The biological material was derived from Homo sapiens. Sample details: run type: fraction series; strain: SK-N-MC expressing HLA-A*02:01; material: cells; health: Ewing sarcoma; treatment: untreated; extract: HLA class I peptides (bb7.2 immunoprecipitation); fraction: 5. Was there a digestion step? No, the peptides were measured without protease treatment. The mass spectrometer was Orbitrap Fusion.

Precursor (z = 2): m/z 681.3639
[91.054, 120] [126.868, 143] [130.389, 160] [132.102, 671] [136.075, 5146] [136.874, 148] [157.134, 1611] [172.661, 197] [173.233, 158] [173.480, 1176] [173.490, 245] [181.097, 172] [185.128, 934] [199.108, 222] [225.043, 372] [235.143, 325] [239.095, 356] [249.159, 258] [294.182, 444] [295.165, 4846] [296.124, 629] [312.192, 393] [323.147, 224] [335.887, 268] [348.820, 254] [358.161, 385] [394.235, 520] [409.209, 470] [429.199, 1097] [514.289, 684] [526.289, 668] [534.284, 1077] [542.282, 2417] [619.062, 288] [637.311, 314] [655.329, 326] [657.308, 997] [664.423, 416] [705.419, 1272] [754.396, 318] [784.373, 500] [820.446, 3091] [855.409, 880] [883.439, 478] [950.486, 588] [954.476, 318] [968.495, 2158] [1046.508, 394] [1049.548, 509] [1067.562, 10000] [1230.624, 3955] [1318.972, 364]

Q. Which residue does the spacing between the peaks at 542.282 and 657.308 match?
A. Between the peaks lies a gap of 115.026, matching aspartate (D), for which the residue mass is 115.027.

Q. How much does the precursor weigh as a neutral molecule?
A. The expression (m/z − 1.00728) × 2 evaluates to 1360.713 Da.

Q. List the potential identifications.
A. AIEDIDPTLVYI
Confidence in the match: 0.99

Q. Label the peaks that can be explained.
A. 132.10 (y1), 136.08 (Imm-Y), 157.13 (a2), 181.10 (int(PT-H2O)), 185.13 (b2), 199.11 (int(PT)), 294.18 (int(PTL-H2O)), 295.17 (y2), 312.19 (int(PTL)), 358.16 (int(IED)), 394.24 (y3), 429.20 (b4), 514.29 (a5), 542.28 (b5), 657.31 (b6), 705.42 (y6), 820.45 (y7), 855.41 (b8), 950.49 (b9-H2O), 968.50 (b9), 1049.55 (b10-H2O), 1067.56 (b10), 1230.62 (b11)

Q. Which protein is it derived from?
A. Cleavage stimulation factor subunit 3 (CSTF3, Q12996), residues 368 to 379.

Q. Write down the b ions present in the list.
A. b2, b4, b5, b6, b8, b9, b10 and b11.